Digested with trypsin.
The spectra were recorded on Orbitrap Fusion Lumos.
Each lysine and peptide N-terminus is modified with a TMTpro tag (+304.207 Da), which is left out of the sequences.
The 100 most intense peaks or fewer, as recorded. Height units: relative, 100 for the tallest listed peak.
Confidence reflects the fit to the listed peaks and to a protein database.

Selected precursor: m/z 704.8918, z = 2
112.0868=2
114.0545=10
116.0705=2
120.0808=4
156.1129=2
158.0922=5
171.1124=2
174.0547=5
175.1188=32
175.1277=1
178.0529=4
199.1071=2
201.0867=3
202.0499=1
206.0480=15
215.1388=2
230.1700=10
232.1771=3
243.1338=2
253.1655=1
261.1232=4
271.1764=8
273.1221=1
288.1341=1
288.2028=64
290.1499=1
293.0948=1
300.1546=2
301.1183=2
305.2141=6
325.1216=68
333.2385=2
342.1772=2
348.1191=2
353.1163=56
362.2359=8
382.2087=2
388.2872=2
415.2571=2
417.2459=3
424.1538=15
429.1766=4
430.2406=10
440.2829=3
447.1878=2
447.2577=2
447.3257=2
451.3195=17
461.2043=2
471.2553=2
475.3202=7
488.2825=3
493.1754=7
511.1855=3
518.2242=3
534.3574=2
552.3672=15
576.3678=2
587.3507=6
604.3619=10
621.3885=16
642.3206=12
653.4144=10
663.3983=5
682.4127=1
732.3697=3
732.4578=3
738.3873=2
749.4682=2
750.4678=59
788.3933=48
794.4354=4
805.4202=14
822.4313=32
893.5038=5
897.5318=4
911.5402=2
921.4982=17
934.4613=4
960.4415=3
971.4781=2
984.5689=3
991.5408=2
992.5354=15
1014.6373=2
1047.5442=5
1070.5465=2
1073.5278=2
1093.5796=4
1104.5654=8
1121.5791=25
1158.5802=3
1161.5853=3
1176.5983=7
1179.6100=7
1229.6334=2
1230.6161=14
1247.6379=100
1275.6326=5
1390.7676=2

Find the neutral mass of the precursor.
In daltons, 1407.769, from (m/z − 1.00728) × 2.

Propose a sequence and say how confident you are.
1. GLEW(+31.99)VAEIR (highly likely, 90%)

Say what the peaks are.
112.09 → Imm-R-NH3
158.09 → y1-NH3
175.12 → y1
271.18 → y2-NH3
288.20 → y2
300.15 → internal VAE
305.21 → whole tag
362.24 → b1
417.25 → y3
429.18 → internal EW(+31.99)V-H2O
447.19 → internal EW(+31.99)V
447.33 → a2
461.20 → internal LEW(+31.99)
471.26 → y4-NH3
475.32 → b2
488.28 → y4
518.22 → internal EW(+31.99)VA
576.37 → a3
587.35 → y5
604.36 → b3
788.39 → y6-NH3
794.44 → a4
805.42 → y6
822.43 → b4
893.50 → a5
921.50 → b5
934.46 → y7
992.54 → b6
1047.54 → y8
1093.58 → a7
1121.58 → b7

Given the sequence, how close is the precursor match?
Taking 704.8914 as the calculated m/z, the error equals +0.6 ppm.